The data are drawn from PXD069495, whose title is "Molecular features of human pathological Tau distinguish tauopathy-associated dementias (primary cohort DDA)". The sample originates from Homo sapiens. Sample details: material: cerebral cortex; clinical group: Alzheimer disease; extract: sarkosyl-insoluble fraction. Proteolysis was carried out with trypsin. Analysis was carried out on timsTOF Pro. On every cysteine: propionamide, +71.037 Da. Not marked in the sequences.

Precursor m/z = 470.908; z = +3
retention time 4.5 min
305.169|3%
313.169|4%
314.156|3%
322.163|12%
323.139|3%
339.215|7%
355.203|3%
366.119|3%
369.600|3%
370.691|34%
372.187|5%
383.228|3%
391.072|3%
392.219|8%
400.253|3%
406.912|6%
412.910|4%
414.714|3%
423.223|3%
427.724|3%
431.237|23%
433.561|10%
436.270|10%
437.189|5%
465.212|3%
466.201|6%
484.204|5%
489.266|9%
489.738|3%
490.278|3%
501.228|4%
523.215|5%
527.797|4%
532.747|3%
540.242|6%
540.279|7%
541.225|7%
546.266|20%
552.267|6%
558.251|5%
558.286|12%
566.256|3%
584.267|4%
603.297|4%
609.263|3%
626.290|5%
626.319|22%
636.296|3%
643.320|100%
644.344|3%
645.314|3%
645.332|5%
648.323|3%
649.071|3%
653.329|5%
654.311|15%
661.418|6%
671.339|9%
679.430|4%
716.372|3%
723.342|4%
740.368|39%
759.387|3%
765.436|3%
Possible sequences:
1. QDKEGIPPDQQR [confident]
PTMs: none
Formula: C58H95N19O22
Cleavages seen: 7 of 11
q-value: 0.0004
Cleavage: one end was not made by the enzyme
Order taken from the database: Q1-K3, Q10-R12
Marked peaks:
322.163 y5 2+
370.691 y6 2+
372.187 b3
423.223 internal IPPD
431.237 y3
484.204 b4-NH3
501.228 b4
540.242 b5-H2O
541.225 b5-NH3
546.266 y4
558.251 b5
566.256 internal PPDQQ
626.290 y5-NH3
643.320 y5
653.329 b6-H2O
654.311 b6-NH3
671.339 b6
723.342 y6-NH3
740.368 y6